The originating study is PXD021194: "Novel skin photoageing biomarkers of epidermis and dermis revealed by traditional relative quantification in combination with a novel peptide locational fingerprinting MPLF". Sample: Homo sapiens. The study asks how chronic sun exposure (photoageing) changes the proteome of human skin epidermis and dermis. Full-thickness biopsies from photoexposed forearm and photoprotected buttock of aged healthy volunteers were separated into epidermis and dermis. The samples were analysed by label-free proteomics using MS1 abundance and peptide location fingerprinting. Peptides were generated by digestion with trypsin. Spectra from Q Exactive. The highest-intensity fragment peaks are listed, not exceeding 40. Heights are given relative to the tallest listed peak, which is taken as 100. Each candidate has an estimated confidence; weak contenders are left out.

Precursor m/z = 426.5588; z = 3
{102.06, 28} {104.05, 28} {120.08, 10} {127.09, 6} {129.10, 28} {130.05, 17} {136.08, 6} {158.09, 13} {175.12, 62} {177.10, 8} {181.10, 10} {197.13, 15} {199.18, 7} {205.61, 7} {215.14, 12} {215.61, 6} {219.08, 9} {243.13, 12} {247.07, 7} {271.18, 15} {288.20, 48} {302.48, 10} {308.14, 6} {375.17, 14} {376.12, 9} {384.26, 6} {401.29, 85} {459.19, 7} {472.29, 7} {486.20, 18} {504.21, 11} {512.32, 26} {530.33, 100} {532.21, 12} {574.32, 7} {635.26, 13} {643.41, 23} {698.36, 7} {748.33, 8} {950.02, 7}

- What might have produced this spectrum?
  MKDMELELLR - 0.95

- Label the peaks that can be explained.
  y1 = 175.12, y2 = 288.20, y3 = 401.29, y4 = 530.33, y5 = 643.41, b3 = 375.17, b5 = 635.26, b6 = 748.33, y1-NH3 = 158.09, y2-NH3 = 271.18, y3-NH3 = 384.26, y4-H2O = 512.32, internal EL-CO = 215.14, internal DM-CO = 219.08, internal EL = 243.13, internal DM = 247.07, internal DME = 376.12, internal KDME = 504.21, imm E = 102.06, imm M = 104.05

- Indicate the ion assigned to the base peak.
  Assignment for m/z 530.33: y4, i.e. the last 4 residues (ELLR), charge 1+.